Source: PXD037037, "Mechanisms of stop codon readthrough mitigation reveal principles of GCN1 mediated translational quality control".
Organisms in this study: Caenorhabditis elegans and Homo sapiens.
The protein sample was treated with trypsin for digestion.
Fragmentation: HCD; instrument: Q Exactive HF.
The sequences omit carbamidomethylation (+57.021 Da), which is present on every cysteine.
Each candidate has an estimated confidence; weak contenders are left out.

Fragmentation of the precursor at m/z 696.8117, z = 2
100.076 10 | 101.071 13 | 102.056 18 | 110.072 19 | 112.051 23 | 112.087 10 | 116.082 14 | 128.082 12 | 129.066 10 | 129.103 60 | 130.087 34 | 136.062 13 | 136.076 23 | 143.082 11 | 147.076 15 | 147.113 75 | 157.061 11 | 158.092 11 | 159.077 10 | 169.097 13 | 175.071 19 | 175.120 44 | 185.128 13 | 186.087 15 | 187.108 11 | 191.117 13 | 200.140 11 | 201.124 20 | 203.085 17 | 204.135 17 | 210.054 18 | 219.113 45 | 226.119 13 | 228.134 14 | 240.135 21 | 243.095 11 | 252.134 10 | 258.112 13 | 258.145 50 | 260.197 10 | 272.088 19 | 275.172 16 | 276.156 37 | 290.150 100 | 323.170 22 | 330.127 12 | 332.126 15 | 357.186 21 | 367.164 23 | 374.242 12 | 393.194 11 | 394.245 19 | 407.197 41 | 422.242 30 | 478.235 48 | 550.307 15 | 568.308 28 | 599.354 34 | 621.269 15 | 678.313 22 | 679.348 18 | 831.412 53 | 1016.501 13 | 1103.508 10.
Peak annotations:
147.113	y1
276.156	y2
621.269	y5
831.412	y7
1016.501	y10
1103.508	y11
175.071	b2
129.103	y1-H2O
130.087	y1-NH3
258.145	y2-H2O
407.197	y7-H2O^2+
157.061	b2-H2O
272.088	b3-H2O
147.076	a2
186.087	int GGA
226.119	int GAP
102.056	Imm-E
Potential peptides:
* SSDSGGAPLTEDEK - very strong, 99%
Monoisotopic mass: 1391.6052 Da | Error: +2.6 ppm | Bond coverage: 7 of 13 | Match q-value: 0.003 | Source protein: CWF19-like protein 2 homolog (cwf-19L2, Q10946) | Protein positions: 65-78 | Observed mass: 1391.609 Da